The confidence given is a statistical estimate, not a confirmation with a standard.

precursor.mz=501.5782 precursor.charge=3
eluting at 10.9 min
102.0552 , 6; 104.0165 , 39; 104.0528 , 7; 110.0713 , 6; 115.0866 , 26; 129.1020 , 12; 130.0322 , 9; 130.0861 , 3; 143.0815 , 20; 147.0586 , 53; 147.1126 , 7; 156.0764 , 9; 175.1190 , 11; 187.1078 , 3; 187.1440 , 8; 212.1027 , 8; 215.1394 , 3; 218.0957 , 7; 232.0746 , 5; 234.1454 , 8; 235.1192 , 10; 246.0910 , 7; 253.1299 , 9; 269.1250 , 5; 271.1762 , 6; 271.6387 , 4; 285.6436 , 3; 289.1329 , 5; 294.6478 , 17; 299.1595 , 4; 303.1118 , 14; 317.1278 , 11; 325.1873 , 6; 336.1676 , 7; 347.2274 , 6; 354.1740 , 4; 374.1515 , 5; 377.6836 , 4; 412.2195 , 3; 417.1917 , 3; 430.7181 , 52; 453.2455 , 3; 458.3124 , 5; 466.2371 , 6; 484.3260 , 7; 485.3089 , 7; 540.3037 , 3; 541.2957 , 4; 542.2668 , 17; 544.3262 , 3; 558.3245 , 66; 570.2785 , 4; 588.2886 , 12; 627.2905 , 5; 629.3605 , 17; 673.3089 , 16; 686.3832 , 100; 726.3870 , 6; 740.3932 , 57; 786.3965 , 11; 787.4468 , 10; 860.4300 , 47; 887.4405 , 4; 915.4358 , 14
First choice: ERQQMLEPHTPH, secure, 99%
Modifications: none; Formula: C63H99N21O20S; Explained intensity: 19%; Bond coverage: 7 of 11; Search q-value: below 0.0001; Protein's organism: Akkermansia muciniphila; Observed mass: 1501.713 Da; Order taken from the database: E1-Q4, P8-H9
Fragment matches: 156.0764 = y_1 | 253.1299 = y_2 | 354.1740 = y_3 | 588.2886 = y_5 | 294.6478 = y_5 2+ | 542.2668 = b_4 | 271.6387 = b_4 2+ | 673.3089 = b_5 | 786.3965 = b_6 | 915.4358 = b_7 | 235.1192 = y_2-H2O | 336.1676 = y_3-H2O | 570.2785 = y_5-H2O | 285.6436 = y_5-H2O 2+ | 269.1250 = b_2-NH3 | 102.0552 = a_1 | 887.4405 = a_7 | 104.0528 = imm. M | 110.0713 = imm. H

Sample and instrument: Taxon: Akkermansia muciniphila ATCC BAA-835. Recorded for this sample: strain: MucT (ATCC BAA-835); material: cells; medium: basal medium; treatment: vehicle control; time: 21 h. Enzyme: trypsin. Fragmentation: HCD; instrument: Orbitrap Exploris 480.